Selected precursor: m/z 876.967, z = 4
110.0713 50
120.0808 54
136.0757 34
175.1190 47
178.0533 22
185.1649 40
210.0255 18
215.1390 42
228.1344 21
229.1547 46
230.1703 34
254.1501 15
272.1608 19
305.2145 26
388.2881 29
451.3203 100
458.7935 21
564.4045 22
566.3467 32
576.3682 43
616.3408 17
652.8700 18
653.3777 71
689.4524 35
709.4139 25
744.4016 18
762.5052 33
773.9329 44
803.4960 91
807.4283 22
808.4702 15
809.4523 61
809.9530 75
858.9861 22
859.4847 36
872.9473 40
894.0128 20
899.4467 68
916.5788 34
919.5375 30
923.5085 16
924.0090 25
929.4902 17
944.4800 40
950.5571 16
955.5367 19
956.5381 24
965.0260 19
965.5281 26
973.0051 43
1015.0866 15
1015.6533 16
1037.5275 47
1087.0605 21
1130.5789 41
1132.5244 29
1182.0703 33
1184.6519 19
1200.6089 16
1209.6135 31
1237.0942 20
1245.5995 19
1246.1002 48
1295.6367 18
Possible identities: {"[TMTpro]-TLGINLVQVETEC[Carbamidomethyl]RQSELSVAEQEQALR": "highly likely, 90%"}
Theoretical neutral mass: 3503.8215 Da
From protein: Coiled-coil domain-containing protein 22 (Ccdc22, Q9JIG7)
Position in protein: 357-384
Observed mass: 3503.839 Da
Matched peaks: 175.1190 y1, 305.2145 cleaved tag, 576.3682 b3, 616.3408 y5, 689.4524 b4, 744.4016 y6, 803.4960 b5, 916.5788 b6, 944.4800 y8, 1015.6533 b7, 1130.5789 y10, 1237.0942 y21-NH3^2, 1245.5995 y21^2, 1246.1002 y21^2+i

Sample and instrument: Organisms in this study: Acyrthosiphon pisum and Mus musculus. Experimental condition: material: tissue membrane protein fraction (pooled TMT mix of six tissues); tmt channels: kidney, heart, brain, liver, brown adipose tissue, white adipose tissue (2 replicates each), tissue mixture; extract: SDC-ACE enriched de-palmitoylated peptides; method: TMTpro labelling, high pH RP fractionation, Orbitrap Exploris 480, HCD; fraction: high pH fraction 04. Protease: trypsin. Frag. method: HCD.